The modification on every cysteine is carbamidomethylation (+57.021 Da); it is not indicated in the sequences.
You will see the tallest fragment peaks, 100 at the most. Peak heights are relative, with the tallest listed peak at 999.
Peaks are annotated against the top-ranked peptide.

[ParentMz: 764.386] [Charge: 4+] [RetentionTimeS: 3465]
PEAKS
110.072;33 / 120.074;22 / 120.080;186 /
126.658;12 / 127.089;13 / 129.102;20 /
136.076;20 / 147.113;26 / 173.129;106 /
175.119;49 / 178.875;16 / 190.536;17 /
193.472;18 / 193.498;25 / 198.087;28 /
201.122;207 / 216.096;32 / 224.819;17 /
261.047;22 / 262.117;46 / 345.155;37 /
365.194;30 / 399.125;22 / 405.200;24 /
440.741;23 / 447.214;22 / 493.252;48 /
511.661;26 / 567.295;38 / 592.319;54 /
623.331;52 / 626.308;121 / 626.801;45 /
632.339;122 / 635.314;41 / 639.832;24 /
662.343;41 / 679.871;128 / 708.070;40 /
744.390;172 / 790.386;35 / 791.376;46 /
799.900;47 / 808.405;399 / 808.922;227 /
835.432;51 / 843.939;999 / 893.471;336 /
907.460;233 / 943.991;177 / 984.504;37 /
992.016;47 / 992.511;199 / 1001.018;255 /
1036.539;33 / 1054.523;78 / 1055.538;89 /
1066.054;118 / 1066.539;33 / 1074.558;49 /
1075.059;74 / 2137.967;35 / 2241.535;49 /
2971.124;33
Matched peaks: {"110.07": "H immonium", "120.08": "F immonium", "365.19": "b3", "493.25": "b4", "592.32": "b5", "626.31": "b11-H2O^2", "626.80": "b11-NH3^2", "635.31": "b11^2", "790.39": "b7-H2O", "791.38": "b7-NH3", "799.90": "y14-NH3^2", "808.41": "b7", "907.46": "b8", "943.99": "y17^2", "1036.54": "b9-H2O", "1054.52": "b9"}
Possible peptides:
1) LNHQVSEVFNTVAQELLQRSDEEGQAL	probable, 90%
Formula: C130H208N38O47; Explained intensity: 28%; Backbone bonds with an ion: 8 of 26; From protein: Ras-related protein Rab-17 (RAB17, Q9H0T7); Taxon: Homo sapiens; Order taken from the database: L1-H3, S6-E7, V12-L27

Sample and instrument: Material from Homo sapiens was analysed. Fragmentation was done with HCD.